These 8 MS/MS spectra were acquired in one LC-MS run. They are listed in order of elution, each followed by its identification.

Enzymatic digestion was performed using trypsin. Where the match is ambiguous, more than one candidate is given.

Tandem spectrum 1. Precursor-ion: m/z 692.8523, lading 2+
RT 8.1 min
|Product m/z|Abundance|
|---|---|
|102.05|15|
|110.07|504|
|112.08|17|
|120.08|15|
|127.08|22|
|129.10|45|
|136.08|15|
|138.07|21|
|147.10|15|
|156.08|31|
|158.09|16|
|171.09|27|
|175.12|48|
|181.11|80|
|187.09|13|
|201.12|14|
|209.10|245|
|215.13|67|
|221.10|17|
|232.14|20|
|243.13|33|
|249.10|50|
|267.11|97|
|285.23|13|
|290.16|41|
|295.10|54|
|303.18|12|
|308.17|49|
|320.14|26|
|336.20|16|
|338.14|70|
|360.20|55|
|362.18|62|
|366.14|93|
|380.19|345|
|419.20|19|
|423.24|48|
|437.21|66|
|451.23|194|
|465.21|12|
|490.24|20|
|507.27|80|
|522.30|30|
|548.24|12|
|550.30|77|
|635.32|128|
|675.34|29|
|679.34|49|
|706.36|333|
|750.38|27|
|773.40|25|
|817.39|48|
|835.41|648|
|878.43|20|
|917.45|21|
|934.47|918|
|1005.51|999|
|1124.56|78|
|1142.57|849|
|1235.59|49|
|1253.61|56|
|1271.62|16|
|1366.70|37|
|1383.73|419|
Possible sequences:
#1 IEHAVEAQFGAGR (99%)
Mods: none
Chemical formula: C60H93N19O19
Share of listed intensity explained: 84%
Annotation: y1 +R = 175.12, y2 +G = 232.14, y3 +A = 303.18, y4 +G = 360.20, y5 +F = 507.27, y6 +Q = 635.32, y7 +A = 706.36, y8 +E = 835.41, y9 +V = 934.47, y10 +A = 1005.51, y11 +H = 1142.57, y12 +E = 1271.62, b2 +IE = 243.13, b3 +H = 380.19, b4 +A = 451.23, b5 +V = 550.30, b6 +E = 679.34, b7 +A = 750.38, b8 +Q = 878.43, y1-NH3 = 158.09, y5-NH3 = 490.24, y8-H2O = 817.39, y9-NH3 = 917.45, y11-H2O = 1124.56, y12-H2O = 1253.61, b3-H2O = 362.18, a4 = 423.24, a5 = 522.30, internal HA-CO = 181.11, internal HA = 209.10, internal EH-H2O = 249.10, internal EH = 267.11, internal HAV = 308.17, internal EHA-H2O = 320.14, internal EHA = 338.14, immonium E = 102.05, immonium H = 110.07, immonium F = 120.08

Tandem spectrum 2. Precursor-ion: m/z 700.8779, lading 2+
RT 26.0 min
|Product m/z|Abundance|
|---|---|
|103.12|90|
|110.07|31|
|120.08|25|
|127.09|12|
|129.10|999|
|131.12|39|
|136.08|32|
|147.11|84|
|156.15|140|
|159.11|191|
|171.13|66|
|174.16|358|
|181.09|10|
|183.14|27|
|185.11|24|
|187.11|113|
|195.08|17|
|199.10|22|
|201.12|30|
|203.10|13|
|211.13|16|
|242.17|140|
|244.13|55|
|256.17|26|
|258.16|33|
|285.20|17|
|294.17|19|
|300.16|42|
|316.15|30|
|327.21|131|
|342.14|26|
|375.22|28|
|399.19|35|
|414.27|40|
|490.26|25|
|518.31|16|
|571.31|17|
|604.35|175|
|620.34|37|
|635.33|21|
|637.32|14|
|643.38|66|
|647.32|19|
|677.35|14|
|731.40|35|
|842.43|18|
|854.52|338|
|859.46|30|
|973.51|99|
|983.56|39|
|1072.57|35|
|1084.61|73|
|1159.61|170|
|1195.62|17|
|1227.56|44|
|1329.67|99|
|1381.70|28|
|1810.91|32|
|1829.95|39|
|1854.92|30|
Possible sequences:
#1 LQSVNQQLDSLR (90%)
Mods: none
Chemical formula: C58H101N19O21
Share of listed intensity explained: 10%
Annotation: y4 = 490.26, y6 +QL = 731.40, y7 +Q = 859.46, y8 +N = 973.51, y9 +V = 1072.57, y10 +S = 1159.61, y7-NH3 = 842.43, y11-H2O++ = 635.33

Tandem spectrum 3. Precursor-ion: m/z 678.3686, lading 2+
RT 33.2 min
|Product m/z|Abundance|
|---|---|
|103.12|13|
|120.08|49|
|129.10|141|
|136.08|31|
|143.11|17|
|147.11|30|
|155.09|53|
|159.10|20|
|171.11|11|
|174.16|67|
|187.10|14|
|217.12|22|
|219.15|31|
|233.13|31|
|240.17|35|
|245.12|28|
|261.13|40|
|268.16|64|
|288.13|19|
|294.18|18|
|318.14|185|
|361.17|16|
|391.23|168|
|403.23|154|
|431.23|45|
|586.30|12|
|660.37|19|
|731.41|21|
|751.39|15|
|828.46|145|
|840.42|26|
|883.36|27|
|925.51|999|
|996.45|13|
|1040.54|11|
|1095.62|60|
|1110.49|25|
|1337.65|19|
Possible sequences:
#1 YPGIPPASVGIER (99%)
Mods: none
Chemical formula: C62H98N16O18
Share of listed intensity explained: 65%
Annotation: y6 = 660.37, y7 +A = 731.41, y8 +P = 828.46, y9 +P = 925.51, y11 +GI = 1095.62, b2 +YP = 261.13, b3 +G = 318.14, b4 +I = 431.23, a2 = 233.13, a4 = 403.23, internal GI = 171.11, immonium Y = 136.08

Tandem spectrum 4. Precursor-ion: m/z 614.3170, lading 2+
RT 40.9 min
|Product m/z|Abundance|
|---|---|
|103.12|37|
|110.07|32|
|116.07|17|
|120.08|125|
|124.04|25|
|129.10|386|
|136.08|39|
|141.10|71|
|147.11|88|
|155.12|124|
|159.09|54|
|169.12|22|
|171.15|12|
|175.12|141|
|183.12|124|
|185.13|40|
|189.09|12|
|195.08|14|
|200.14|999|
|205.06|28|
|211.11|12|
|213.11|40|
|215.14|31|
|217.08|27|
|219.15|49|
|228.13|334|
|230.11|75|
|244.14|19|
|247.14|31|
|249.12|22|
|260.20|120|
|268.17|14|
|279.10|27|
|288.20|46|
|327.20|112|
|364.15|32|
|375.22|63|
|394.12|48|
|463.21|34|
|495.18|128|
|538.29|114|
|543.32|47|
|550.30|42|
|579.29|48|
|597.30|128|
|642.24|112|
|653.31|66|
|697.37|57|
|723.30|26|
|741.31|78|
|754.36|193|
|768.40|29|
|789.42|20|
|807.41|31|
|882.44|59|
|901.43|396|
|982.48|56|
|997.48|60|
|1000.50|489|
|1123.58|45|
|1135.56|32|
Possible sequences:
#1 NIVFTDYDIK (99%)
Mods: none
Chemical formula: C57H86N12O18
Share of listed intensity explained: 63%
Annotation: y2 +IK = 260.20, y3 +D = 375.22, y4 +Y = 538.29, y5 +D = 653.31, y6 +T = 754.36, y7 +F = 901.43, y8 +V = 1000.50, b2 +NI = 228.13, b3 +V = 327.20, y1-H2O = 129.10, y8-H2O = 982.48, b2-NH3 = 211.11, a2 = 200.14, internal VF = 247.14, internal FT = 249.12, internal DY = 279.10, internal FTD = 364.15, internal DYD = 394.12, immonium F = 120.08, immonium Y = 136.08

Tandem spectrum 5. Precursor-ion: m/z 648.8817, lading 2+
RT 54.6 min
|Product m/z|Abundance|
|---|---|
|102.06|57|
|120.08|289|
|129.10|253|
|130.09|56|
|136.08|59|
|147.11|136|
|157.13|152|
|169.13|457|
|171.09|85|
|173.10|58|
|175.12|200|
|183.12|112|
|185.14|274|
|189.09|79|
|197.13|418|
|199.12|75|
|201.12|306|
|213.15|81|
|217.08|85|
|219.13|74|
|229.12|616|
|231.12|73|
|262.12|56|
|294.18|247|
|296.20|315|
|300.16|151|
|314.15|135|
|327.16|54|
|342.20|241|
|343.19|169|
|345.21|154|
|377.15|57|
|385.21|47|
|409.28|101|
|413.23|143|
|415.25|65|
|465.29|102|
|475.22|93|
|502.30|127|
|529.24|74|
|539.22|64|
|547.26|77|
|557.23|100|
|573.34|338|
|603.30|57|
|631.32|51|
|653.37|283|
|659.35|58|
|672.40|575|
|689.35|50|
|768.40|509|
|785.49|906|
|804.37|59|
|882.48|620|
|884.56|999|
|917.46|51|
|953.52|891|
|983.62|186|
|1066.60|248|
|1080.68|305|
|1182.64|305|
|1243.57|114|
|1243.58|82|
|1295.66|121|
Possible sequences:
#1 TDPVVIVAIVDR (99%)
Mods: none
Chemical formula: C58H101N15O18
Share of listed intensity explained: 32%
Annotation: y1 +R = 175.12, y4 +IVD = 502.30, y5 +A = 573.34, y6 +V = 672.40, y7 +I = 785.49, y8 +V = 884.56, y9 +V = 983.62, y10 +P = 1080.68, b2 +TD = 217.08, a2 = 189.09, internal PVV = 296.20, internal PVVI = 409.28

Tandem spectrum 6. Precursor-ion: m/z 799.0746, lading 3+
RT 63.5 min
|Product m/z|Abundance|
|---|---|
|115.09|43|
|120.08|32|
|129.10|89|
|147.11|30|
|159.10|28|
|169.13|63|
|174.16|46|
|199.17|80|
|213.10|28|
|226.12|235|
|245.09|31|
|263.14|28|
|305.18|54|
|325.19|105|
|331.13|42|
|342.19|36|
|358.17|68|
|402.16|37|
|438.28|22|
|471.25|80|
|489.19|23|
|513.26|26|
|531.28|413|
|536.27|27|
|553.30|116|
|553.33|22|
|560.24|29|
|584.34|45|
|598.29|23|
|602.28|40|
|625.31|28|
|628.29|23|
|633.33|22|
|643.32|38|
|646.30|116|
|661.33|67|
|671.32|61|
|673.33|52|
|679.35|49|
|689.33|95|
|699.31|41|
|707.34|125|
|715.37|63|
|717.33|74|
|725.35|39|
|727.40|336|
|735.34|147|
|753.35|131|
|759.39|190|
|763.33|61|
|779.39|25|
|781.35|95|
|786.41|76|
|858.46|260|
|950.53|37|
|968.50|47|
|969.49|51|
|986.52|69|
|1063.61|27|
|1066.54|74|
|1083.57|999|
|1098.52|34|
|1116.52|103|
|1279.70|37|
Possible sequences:
#1 LLDELMASQDPVPQVLDPESAK (99%)
Mods: none
Chemical formula: C104H171N25O37S
Share of listed intensity explained: 59%
Annotation: y1 +K = 147.11, y3 +SA = 305.18, y5 +PE = 531.28, y6 +D = 646.30, y7 +L = 759.39, y8 +V = 858.46, y9 +Q = 986.52, y10 +P = 1083.57, y12 +PV = 1279.70, b4 = 471.25, b5 +L = 584.34, b6 +M = 715.37, b7 +A = 786.41, b10 +SQD = 1116.52, y5-H2O = 513.26, y6-H2O = 628.29, y9-H2O = 968.50, y9-NH3 = 969.49, y10-NH3 = 1066.54, b10-H2O = 1098.52, internal PQ = 226.12, internal VPQ = 325.19, internal SQD = 331.13, internal ASQD = 402.16, internal PQVL = 438.28, internal PQVLD = 553.30

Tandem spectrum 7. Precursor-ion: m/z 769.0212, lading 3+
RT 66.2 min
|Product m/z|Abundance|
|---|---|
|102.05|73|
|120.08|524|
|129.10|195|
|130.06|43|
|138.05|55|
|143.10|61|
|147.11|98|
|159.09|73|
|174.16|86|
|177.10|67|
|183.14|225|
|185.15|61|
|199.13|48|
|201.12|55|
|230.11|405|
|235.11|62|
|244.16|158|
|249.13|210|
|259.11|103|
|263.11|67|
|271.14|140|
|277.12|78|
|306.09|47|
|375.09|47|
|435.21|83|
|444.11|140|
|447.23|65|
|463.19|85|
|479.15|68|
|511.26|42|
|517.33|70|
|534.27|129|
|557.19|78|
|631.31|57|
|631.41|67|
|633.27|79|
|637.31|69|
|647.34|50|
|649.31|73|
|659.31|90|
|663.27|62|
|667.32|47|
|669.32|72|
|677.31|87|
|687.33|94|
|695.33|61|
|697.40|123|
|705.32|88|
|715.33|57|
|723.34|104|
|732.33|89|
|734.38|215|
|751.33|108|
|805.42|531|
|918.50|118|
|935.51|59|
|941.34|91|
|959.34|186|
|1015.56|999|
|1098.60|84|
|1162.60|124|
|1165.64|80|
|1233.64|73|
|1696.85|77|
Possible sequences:
#1 EFGFSDEM[Oxidation]IAM[Oxidation]PIASLSGGWK (99%)
Mods: oxidation on M8 and oxidation on M11
Chemical formula: C103H153N23O33S2
Share of listed intensity explained: 49%
Annotation: y1 +K = 147.11, y4 +GGW = 447.23, y5 +S = 534.27, y6 +L = 647.34, y7 +S = 734.38, y8 +A = 805.42, y9 +I = 918.50, y10 +P = 1015.56, y11 +M[Oxidation] = 1162.60, y12 +A = 1233.64, b2 +EF = 277.12, b8 = 959.34, y1-H2O = 129.10, y11-CH4SO = 1098.60, b2-H2O = 259.11, b8-H2O = 941.34, internal SL = 201.12, internal FS = 235.11, immonium F = 120.08, immonium W = 159.09

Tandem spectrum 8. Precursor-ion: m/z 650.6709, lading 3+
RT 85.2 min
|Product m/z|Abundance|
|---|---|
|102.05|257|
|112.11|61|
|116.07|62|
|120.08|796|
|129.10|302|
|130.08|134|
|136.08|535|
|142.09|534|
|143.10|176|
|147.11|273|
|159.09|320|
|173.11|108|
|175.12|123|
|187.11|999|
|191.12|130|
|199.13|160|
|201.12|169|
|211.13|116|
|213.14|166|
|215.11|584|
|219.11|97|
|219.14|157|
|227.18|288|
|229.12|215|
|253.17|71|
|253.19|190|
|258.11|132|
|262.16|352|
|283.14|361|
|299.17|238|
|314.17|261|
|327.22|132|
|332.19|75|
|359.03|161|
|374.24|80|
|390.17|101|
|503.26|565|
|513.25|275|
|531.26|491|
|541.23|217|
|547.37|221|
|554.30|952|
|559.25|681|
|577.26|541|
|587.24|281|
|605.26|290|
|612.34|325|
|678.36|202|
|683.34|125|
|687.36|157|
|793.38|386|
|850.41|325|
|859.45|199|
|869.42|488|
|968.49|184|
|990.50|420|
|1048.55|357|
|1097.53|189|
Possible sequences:
#1 DVVINAIQEVWEPFYK (99%)
Mods: none
Chemical formula: C93H136N20O26
Share of listed intensity explained: 37%
Annotation: y1 +K = 147.11, y4 +PFY = 554.30, y5 +E = 683.34, y6 +W = 869.42, y7 +V = 968.49, y8 +E = 1097.53, b3 +DVV = 314.17, b6 +INA = 612.34, y14-H2O++ = 859.45, a2 = 187.11, internal INA = 299.17, immonium E = 102.05, immonium F = 120.08, immonium Y = 136.08, immonium W = 159.09